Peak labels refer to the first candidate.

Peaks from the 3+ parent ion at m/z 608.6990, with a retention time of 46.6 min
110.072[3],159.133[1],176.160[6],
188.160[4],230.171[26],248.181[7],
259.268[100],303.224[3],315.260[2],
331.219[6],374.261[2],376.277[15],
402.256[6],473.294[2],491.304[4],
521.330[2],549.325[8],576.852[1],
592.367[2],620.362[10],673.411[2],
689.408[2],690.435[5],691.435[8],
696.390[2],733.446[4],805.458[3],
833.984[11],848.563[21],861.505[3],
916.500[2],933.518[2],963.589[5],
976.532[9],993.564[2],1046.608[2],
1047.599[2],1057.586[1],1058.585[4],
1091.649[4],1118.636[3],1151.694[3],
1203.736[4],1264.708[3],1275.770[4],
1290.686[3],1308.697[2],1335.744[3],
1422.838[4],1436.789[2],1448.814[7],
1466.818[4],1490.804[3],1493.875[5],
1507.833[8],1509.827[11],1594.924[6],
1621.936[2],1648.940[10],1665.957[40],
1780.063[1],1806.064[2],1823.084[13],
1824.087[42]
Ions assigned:
  376.28 y_1 +K(+229.16)
  491.30 y_2 +D
  848.56 y_3 +K(+229.16)
  963.59 y_4 +N(+0.98)
  1091.65 y_5 +Q
  1275.77 y_7 +AL
  1422.84 y_8 +F
  1493.88 y_9 +A
  331.22 b_1 +(+229.16)-T
  402.26 b_2 +A
  549.33 b_3 +F
  620.36 b_4 +A
  733.45 b_5 +L
  861.51 b_6 +Q
  976.53 b_7 +N(+0.98)
  1448.81 b_9 +K(+229.16)D
  473.29 y_2-H2O
  303.22 a_1
  374.26 a_2
  521.33 a_3
  592.37 a_4
  1824.09 precursor
  230.17 whole tag
Proposed peptide: (+229.16)-TAFALQN(+0.98)K(+229.16)DK(+229.16) (0.99)
Chemical formula: C74[13C]12H141N16[15N]3O23; Theoretical neutral mass: 1823.0761 Da; Matched intensity: 40%; Protein: D-aminopeptidase (dppA, P26902); Residues: 198-207; Observed mass: 1823.075 Da

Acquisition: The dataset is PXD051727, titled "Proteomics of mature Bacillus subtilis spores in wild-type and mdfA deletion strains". The sample under study is from Bacillus subtilis PY79. Conditions of this sample: strain: PY79; material: mature spores; extract: high pH reversed-phase peptide fraction; fraction: 5. Digested with trypsin. The experiment used Orbitrap Fusion as its mass spectrometer.